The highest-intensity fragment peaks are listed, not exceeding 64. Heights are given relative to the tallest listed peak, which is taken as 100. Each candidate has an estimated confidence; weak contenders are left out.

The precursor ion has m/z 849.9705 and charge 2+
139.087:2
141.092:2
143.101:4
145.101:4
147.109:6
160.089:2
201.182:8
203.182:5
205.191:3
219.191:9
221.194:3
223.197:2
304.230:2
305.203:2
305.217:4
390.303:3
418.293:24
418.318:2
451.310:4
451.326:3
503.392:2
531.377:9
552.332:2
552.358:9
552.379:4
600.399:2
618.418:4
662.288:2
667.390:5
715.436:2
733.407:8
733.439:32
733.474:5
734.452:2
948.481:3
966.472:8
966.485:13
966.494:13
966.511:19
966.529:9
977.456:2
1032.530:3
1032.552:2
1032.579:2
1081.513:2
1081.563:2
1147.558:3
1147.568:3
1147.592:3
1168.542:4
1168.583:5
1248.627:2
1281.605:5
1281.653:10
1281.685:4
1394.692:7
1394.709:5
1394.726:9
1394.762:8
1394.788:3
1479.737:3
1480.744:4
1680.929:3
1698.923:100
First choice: [+304.2054]-ILSDPSDDTK[+304.2054]
Assignment confidence: very strong
Modified residues: an iTRAQ 8-plex tag on the N-terminus and an iTRAQ 8-plex tag on K10; Calculated mass: 1697.9297 Da; Precursor mass error: -1.9 ppm; Backbone bonds with an ion: 7 of 9
What each peak is:
- 390.303: a1
- 418.293: b1
- 451.326: y1
- 503.392: a2
- 531.377: b2
- 552.358: y2
- 600.399: b3-H2O
- 618.418: b3
- 667.390: y3
- 715.436: b4-H2O
- 733.439: b4
- 948.481: y6-H2O
- 966.511: y6
- 1032.552: b7
- 1081.513: y7
- 1147.568: b8
- 1168.583: y8
- 1248.627: b9
- 1281.653: y9

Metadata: In terms of species, the sample is from Mus musculus. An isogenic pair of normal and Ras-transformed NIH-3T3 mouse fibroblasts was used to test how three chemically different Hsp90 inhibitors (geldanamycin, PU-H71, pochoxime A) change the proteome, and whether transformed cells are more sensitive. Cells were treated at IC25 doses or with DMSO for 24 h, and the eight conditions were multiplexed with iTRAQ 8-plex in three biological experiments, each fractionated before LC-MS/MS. Recorded for this sample: material: cultured fibroblast cells; time: 24 h treatment; medium: DMEM with 10% fetal bovine serum; mixed in run: normal NIH-3T3 and Ras-transformed NIH-3T3 cells treated with vehicle (DMSO), geldanamycin, PU-H71 or pochoxime A. Digestion: trypsin. Data acquired on TripleTOF 5600.